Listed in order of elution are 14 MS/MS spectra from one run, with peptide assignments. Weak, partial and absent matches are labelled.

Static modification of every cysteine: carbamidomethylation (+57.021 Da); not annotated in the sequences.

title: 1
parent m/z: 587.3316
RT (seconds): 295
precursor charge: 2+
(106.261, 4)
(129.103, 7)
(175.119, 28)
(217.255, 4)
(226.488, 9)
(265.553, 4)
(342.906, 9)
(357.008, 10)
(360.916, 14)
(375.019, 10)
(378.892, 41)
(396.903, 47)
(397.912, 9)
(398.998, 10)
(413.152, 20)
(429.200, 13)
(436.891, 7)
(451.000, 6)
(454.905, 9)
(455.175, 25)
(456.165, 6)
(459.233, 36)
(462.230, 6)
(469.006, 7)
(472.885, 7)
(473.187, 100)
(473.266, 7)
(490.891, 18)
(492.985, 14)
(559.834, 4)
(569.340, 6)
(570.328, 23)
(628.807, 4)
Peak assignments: nothing assigned
ID: not identified

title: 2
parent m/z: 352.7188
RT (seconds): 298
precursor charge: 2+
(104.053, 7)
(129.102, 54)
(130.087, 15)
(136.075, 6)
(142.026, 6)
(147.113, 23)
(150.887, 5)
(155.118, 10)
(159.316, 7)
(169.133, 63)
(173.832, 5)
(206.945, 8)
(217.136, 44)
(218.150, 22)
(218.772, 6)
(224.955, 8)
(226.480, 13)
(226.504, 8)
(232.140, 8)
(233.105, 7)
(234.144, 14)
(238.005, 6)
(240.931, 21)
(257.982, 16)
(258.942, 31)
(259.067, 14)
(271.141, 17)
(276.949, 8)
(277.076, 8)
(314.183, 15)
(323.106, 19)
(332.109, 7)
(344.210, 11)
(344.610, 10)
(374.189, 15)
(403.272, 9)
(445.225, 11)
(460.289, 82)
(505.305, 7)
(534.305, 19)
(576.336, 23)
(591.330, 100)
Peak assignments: 129.102 y(1)-H2O; 130.087 y(1)-NH3; 147.113 y(1); 234.144 y(2); 344.210 parent-NH3++; 505.305 y(5); 576.336 y(6)
ID: KASLASK [likely]

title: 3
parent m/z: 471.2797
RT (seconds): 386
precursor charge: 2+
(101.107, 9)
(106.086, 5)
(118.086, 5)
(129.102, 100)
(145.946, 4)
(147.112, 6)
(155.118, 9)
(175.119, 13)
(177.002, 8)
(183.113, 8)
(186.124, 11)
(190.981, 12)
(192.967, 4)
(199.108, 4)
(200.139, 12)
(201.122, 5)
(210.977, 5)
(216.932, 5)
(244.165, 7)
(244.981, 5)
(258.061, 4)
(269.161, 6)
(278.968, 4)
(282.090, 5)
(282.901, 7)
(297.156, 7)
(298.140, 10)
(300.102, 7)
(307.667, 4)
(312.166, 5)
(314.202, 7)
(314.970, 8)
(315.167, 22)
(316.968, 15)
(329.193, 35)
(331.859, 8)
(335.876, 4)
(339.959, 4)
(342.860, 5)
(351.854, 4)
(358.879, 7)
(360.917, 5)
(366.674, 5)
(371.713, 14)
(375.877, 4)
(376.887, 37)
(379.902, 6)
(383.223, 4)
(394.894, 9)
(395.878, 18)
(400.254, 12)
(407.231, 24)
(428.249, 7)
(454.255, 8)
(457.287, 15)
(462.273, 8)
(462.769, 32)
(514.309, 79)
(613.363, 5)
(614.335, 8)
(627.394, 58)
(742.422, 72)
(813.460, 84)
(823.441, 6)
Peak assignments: nothing assigned
ID: none found

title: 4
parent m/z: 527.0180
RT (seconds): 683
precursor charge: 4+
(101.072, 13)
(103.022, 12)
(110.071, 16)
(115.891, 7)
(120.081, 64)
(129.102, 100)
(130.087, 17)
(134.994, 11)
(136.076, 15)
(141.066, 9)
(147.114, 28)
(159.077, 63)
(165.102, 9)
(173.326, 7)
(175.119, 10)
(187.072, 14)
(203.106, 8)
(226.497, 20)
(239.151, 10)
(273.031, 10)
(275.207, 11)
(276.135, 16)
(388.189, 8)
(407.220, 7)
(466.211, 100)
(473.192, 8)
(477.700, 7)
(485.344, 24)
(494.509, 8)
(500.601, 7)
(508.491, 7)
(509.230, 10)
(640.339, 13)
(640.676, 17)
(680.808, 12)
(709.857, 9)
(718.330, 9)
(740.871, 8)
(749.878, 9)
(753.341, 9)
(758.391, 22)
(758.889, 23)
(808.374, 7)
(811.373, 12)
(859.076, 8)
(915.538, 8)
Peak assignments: 101.072 immonium Q; 110.071 immonium H; 120.081 immonium F; 129.102 y(1)-H2O; 130.087 y(1)-NH3; 147.114 y(1); 159.077 a(2); 187.072 b(2); 275.207 y(2); 485.344 y(4); 640.339 y(16)+++; 640.676 y(16)+++ isotope; 680.808 b(12)-H2O++; 709.857 y(12)++; 749.878 y(13)-NH3++; 758.391 y(13)++; 758.889 y(13)++ isotope; 915.538 y(8)
ID: DAFQKPHDNHSTQNPLKK [very likely]
PTMs: none
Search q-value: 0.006

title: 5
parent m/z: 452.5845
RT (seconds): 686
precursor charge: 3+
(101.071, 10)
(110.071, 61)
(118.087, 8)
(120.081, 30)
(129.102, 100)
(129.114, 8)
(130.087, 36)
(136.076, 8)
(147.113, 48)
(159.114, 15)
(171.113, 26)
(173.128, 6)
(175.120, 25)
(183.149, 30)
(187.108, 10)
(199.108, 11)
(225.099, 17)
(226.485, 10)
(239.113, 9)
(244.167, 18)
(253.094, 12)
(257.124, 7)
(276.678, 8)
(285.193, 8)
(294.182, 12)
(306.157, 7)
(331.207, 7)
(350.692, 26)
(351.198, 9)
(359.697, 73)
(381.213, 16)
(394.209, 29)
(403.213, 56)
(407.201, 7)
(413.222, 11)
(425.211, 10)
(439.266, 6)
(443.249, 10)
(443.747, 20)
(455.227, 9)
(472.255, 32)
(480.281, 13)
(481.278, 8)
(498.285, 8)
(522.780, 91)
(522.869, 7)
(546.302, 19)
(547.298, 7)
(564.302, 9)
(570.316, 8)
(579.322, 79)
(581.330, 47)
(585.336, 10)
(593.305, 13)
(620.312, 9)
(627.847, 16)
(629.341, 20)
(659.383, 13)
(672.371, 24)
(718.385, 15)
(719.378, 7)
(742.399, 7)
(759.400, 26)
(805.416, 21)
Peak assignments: 101.071 immonium Q; 129.114 immonium R; 171.113 a(2); 175.120 y(1); 199.108 b(2); 294.182 b(3)-H2O; 413.222 y(8)-NH3++; 455.227 internal-PGATQ; 472.255 y(9)++; 522.780 y(10)++; 570.316 y(11)-H2O++; 579.322 y(11)++; 627.847 y(12)++; 629.341 y(6)
ID: TPLTTGRPGATQR [very likely]
PTMs: none
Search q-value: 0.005

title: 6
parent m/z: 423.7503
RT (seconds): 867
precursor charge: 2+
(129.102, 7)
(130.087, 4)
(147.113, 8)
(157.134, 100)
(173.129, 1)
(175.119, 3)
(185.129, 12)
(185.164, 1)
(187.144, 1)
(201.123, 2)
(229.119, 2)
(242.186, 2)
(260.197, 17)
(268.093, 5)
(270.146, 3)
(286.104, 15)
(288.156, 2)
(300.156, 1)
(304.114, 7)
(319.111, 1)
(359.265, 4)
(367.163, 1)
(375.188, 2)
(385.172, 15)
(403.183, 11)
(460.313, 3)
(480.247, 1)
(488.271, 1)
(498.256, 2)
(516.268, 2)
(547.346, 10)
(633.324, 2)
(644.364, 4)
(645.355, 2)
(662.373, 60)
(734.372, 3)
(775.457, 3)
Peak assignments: nothing assigned
ID: none found

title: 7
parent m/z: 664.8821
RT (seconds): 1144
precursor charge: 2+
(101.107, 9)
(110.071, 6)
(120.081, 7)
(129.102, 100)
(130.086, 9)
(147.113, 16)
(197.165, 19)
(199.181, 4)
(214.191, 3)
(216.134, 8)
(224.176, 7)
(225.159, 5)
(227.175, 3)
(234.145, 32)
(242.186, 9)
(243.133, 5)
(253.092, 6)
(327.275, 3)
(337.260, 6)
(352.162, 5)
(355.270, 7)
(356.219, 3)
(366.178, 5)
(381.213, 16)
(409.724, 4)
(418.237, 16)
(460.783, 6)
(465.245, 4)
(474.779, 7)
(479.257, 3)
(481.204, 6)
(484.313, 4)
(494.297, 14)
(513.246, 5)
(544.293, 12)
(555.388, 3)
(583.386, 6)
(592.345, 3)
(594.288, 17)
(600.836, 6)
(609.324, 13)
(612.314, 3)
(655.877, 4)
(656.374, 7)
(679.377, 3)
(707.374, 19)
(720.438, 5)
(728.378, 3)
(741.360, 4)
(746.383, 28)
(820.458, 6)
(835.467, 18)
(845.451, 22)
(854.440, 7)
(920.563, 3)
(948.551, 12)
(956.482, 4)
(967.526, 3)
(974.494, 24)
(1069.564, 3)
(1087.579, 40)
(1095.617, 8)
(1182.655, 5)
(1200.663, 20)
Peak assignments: 101.107 a(1); 110.071 immonium H; 120.081 immonium F; 129.102 y(1)-H2O; 130.086 y(1)-NH3; 147.113 y(1); 199.181 internal-LL-CO; 214.191 a(2); 216.134 y(2)-H2O; 224.176 b(2)-H2O; 225.159 b(2)-NH3; 227.175 internal-LL; 234.145 y(2); 242.186 b(2); 243.133 internal-LE; 253.092 internal-HD; 327.275 a(3); 337.260 b(3)-H2O; 352.162 internal-VHD; 355.270 b(3); 356.219 internal-LLE; 366.178 internal-EVH; 381.213 y(3); 409.724 b(7)-NH3++; 418.237 b(7)++; 465.245 internal-VHDI; 474.779 b(8)++; 481.204 internal-EVHD; 484.313 b(4); 494.297 y(4); 513.246 internal-HDIF; 544.293 y(9)++; 555.388 a(5); 583.386 b(5); 600.836 y(10)++; 609.324 y(5); 655.877 parent-H2O++; 656.374 parent-NH3++; 720.438 b(6); 728.378 y(6)-H2O; 746.383 y(6); 835.467 b(7); 845.451 y(7); 948.551 b(8); 956.482 y(8)-H2O; 974.494 y(8); 1069.564 y(9)-H2O; 1087.579 y(9); 1095.617 b(9); 1182.655 b(10); 1200.663 y(10)
ID: KLLEVHDIFSK [near certain]
PTMs: none
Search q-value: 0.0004

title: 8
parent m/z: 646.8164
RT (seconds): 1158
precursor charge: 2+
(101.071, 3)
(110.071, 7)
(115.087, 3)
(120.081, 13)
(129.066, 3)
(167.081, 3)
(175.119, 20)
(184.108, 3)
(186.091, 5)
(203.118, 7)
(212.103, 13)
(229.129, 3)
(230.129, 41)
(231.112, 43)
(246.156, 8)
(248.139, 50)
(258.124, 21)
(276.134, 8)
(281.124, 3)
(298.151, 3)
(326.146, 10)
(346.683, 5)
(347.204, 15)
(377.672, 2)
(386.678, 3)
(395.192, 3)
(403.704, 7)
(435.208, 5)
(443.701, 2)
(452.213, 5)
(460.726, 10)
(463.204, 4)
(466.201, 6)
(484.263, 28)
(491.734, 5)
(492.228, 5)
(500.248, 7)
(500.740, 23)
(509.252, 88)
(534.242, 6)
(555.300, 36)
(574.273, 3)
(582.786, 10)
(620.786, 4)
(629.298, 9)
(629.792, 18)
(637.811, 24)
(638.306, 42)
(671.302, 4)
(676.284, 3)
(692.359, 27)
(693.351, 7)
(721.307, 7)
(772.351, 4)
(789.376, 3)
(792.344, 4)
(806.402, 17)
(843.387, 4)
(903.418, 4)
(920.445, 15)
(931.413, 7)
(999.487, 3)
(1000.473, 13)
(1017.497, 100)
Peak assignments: nothing assigned
ID: not identified

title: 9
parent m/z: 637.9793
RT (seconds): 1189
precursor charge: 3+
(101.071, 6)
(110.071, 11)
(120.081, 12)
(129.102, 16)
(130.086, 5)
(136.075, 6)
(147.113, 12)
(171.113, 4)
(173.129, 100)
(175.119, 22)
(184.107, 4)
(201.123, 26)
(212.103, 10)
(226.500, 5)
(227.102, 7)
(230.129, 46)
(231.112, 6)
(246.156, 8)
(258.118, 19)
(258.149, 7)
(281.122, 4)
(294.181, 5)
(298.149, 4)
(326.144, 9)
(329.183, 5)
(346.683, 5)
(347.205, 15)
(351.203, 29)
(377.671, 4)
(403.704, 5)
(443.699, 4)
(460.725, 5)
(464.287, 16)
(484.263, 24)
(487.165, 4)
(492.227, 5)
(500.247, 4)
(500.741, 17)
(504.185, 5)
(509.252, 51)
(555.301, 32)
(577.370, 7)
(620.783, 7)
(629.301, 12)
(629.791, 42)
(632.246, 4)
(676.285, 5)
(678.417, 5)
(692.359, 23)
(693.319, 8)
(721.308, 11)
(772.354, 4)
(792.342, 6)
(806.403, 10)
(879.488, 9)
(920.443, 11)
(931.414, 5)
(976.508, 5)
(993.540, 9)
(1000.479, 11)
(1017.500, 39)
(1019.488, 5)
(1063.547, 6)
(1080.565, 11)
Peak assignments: 101.071 immonium Q; 120.081 immonium F; 129.102 y(1)-H2O; 130.086 y(1)-NH3; 147.113 y(1); 173.129 a(2); 201.123 b(2); 258.149 b(3); 294.181 y(2); 329.183 b(4); 351.203 y(3); 464.287 y(4); 577.370 y(5); 678.417 y(6); 879.488 y(8); 976.508 y(9)-NH3; 993.540 y(9); 1063.547 y(10)-NH3; 1080.565 y(10)
ID: SLGAGGM[+15.9949]NQSNSNTLIGFK [near certain]
PTMs: oxidation on M7
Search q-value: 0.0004

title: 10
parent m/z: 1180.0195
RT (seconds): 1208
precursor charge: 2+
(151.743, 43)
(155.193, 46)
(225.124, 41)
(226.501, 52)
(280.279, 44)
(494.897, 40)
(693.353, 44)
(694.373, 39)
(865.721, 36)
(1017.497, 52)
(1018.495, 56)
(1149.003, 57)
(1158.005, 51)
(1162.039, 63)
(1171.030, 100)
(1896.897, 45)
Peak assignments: nothing assigned
ID: no reliable match

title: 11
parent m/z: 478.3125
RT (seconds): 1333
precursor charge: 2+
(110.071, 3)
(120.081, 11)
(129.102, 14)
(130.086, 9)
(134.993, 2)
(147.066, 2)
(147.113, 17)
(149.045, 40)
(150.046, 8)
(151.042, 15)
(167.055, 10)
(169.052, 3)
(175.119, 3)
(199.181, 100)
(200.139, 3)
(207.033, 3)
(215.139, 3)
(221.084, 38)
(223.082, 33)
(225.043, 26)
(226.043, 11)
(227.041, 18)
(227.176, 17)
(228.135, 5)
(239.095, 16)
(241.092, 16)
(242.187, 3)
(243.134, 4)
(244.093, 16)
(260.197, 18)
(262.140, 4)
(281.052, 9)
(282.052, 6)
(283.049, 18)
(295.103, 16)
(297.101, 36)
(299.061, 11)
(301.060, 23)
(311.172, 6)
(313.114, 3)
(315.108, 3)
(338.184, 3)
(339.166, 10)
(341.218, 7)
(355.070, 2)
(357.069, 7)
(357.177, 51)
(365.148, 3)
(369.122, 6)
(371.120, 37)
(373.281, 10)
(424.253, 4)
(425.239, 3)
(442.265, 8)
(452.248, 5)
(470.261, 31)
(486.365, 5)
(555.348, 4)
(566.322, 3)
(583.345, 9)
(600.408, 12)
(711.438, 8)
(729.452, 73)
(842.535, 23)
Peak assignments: 129.102 y(1)-H2O; 130.086 y(1)-NH3; 147.113 y(1); 199.181 a(2); 227.176 b(2); 242.187 y(2)-H2O; 260.197 y(2); 339.166 internal-IEN-H2O; 341.218 internal-NLI; 357.177 internal-IEN; 373.281 y(3); 442.265 a(4); 452.248 b(4)-H2O; 470.261 b(4); 486.365 y(4); 555.348 a(5); 566.322 b(5)-NH3; 583.345 b(5); 600.408 y(5); 711.438 y(6)-H2O; 729.452 y(6); 842.535 y(7)
ID: LIENLIIK [near certain]
PTMs: none
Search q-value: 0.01

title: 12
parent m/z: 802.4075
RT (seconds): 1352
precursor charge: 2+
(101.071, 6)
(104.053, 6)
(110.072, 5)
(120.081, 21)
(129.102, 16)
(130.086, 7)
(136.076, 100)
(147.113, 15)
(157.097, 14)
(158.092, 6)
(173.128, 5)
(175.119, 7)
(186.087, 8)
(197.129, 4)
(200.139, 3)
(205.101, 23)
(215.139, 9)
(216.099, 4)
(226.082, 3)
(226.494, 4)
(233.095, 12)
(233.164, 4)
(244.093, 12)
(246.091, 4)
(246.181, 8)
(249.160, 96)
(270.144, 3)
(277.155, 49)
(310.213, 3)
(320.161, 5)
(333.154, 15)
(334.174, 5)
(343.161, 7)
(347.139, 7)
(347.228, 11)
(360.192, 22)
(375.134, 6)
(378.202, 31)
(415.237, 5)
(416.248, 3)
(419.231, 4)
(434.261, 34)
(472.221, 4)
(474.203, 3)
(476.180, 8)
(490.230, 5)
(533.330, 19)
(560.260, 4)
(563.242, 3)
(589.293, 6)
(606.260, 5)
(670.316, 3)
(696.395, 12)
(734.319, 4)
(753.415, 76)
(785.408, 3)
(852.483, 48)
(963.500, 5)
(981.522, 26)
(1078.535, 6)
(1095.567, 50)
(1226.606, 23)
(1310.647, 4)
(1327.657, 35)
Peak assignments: 104.053 immonium M; 129.102 y(1)-H2O; 130.086 y(1)-NH3; 136.076 immonium Y; 147.113 y(1); 157.097 internal-VG; 197.129 internal-LT-H2O; 205.101 internal-TM-CO; 215.139 internal-LT; 216.099 internal-NE-CO; 226.082 internal-NE-H2O; 233.095 internal-TM; 244.093 internal-NE; 246.091 internal-MN; 246.181 y(2); 249.160 a(2); 277.155 b(2); 320.161 internal-VGY; 343.161 internal-NEV; 347.139 internal-TMN; 347.228 y(3); 360.192 b(3)-H2O; 375.134 internal-MNE; 378.202 b(3); 416.248 y(4)-H2O; 419.231 internal-VGYV; 434.261 y(4); 474.203 internal-MNEV; 476.180 internal-TMNE; 533.330 y(5); 606.260 b(5)-NH3; 696.395 y(6); 734.319 b(6)-H2O; 753.415 y(7); 852.483 y(8); 981.522 y(9); 1078.535 y(10)-NH3; 1095.567 y(10); 1226.606 y(11); 1327.657 y(12)
ID: YLTMNEVGYVSTVK [near certain]
PTMs: none
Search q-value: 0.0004

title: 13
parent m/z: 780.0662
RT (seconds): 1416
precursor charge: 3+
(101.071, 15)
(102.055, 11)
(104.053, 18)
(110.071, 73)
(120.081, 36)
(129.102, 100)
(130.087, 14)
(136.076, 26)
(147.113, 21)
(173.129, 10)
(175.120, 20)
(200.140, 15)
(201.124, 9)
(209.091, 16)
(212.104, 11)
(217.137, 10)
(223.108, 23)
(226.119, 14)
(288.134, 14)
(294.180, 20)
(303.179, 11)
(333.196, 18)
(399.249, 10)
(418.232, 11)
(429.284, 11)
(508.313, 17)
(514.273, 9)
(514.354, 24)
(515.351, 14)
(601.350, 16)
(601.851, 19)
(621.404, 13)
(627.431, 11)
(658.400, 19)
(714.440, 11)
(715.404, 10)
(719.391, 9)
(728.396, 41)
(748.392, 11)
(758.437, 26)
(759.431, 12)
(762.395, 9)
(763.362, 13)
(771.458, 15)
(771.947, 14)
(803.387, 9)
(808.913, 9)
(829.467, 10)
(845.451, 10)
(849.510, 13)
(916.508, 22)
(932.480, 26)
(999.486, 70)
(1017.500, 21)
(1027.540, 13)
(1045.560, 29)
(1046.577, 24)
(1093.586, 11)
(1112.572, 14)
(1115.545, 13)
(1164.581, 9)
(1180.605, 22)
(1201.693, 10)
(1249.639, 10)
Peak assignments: 102.055 immonium E; 104.053 immonium M; 120.081 immonium F; 129.102 y(1)-H2O; 130.087 y(1)-NH3; 147.113 y(1); 200.140 b(2); 294.180 y(2); 429.284 b(4); 508.313 y(4); 514.273 b(10)++; 621.404 y(5); 849.510 y(7); 1027.540 b(10); 1093.586 y(9); 1180.605 y(10)
ID: KATKPEVASDMSDEDIITIFK [near certain]
PTMs: none
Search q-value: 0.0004

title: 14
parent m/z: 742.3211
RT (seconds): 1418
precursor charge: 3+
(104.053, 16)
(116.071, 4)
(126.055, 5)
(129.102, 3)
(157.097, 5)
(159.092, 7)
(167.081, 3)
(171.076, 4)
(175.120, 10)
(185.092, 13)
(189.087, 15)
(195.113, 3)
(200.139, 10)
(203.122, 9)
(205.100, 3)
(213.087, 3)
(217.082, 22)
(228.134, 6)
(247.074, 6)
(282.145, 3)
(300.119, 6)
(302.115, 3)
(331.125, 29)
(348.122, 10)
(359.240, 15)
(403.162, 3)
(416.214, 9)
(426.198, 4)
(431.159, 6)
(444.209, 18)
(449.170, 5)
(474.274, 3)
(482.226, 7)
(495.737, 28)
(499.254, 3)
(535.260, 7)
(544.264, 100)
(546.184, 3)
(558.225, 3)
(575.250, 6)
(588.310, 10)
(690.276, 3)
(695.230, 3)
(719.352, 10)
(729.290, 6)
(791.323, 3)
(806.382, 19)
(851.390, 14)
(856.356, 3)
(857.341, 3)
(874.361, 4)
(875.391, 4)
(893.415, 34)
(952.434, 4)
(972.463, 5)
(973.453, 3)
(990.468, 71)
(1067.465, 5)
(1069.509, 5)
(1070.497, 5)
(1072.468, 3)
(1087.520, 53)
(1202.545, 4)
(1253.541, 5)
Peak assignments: 104.053 immonium M; 157.097 internal-PS-CO; 167.081 internal-PS-H2O; 175.120 y(1); 185.092 internal-PS; 189.087 a(2); 195.113 internal-PP; 200.139 internal-NL-CO; 213.087 internal-DP; 217.082 b(2); 228.134 internal-NL; 247.074 internal-MD; 282.145 internal-PPS; 331.125 b(3); 348.122 internal-MDT; 359.240 y(3); 403.162 internal-PSSM; 416.214 a(4); 426.198 b(4)-H2O; 444.209 b(4); 449.170 internal-MDTT; 495.737 y(9)++; 535.260 y(10)-H2O++; 544.264 y(10)++; 558.225 b(5)-NH3; 575.250 b(5); 588.310 y(5); 690.276 b(6); 719.352 y(6); 791.323 b(7); 806.382 y(7); 874.361 b(8)-H2O; 893.415 y(8); 972.463 y(9)-H2O; 990.468 y(9); 1069.509 y(10)-H2O; 1070.497 y(10)-NH3; 1087.520 y(10); 1202.545 y(11)
ID: SENLMDTTMDPPSSMNDALR [near certain]
PTMs: none
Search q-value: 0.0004

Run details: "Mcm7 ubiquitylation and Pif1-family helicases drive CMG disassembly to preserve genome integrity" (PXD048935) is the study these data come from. The material is from Saccharomyces cerevisiae. Protease: trypsin. Data were collected on Orbitrap Exploris 480.